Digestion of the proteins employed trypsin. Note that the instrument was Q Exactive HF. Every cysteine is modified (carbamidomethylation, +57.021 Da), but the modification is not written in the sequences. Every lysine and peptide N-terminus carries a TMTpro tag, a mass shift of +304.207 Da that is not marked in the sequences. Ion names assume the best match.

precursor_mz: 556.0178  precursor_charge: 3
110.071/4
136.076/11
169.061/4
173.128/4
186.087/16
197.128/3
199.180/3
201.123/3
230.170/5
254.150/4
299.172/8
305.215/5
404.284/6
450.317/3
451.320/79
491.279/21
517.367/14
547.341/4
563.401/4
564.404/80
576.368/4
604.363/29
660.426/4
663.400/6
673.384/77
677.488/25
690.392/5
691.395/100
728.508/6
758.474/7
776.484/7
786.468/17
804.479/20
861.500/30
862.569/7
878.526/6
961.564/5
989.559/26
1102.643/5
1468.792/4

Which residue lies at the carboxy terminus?
Residue: lysine (K).

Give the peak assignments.
m/z 451.320: y1 +K
m/z 564.404: y2 +L
m/z 677.488: y3 +L
m/z 862.569: y5 +GQ
m/z 491.279: b2 +GE
m/z 604.363: b3 +L
m/z 691.395: b4 +S
m/z 804.479: b5 +I
m/z 861.500: b6 +G
m/z 989.559: b7 +Q
m/z 1102.643: b8 +L
m/z 673.384: b4-H2O
m/z 786.468: b5-H2O
m/z 576.368: a3
m/z 663.400: a4
m/z 776.484: a5
m/z 961.564: a7
m/z 173.128: internal LS-CO
m/z 186.087: internal GQ
m/z 201.123: internal LS
m/z 299.172: internal IGQ
m/z 305.215: whole tag

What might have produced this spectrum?
* GELSIGQLLK, 0.99